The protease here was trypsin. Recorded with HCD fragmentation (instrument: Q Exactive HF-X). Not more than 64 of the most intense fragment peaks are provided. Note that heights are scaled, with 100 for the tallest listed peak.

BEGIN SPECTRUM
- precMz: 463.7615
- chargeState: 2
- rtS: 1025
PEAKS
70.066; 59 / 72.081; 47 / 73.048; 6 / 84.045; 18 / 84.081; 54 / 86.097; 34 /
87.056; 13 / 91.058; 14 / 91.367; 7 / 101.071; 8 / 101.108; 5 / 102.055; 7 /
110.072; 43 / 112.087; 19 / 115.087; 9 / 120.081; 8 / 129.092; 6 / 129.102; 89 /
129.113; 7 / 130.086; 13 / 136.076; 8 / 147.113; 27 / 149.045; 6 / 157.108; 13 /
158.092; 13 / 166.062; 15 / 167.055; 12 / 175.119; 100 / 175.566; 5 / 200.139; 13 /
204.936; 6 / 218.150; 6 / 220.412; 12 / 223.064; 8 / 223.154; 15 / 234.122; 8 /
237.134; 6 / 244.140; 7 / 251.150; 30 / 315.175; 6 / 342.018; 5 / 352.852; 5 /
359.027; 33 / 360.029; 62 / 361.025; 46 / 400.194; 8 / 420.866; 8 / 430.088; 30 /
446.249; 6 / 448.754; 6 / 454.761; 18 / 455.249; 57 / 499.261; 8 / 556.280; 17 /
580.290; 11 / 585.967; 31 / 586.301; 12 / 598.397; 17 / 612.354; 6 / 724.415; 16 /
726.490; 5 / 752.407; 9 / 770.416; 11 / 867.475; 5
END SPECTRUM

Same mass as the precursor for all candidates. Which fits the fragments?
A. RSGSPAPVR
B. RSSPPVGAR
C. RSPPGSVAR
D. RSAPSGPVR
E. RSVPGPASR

D, peptide RSAPSGPVR.

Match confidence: 99%
Annotated peaks: 70.066 is imm(P), 72.081 is imm(V), 112.087 is imm(R-NH3), 129.113 is a(1)+, 157.108 is y(1)-H2O+, 158.092 is y(1)-NH3+, 175.119 is y(1)+, 244.140 is b(2)+, 315.175 is b(3)+, 454.761 is parent-H2O++, 455.249 is parent-NH3++, 499.261 is b(5)+, 556.280 is b(6)+, 612.354 is y(6)+, 752.407 is b(8)+, 770.416 is y(8)+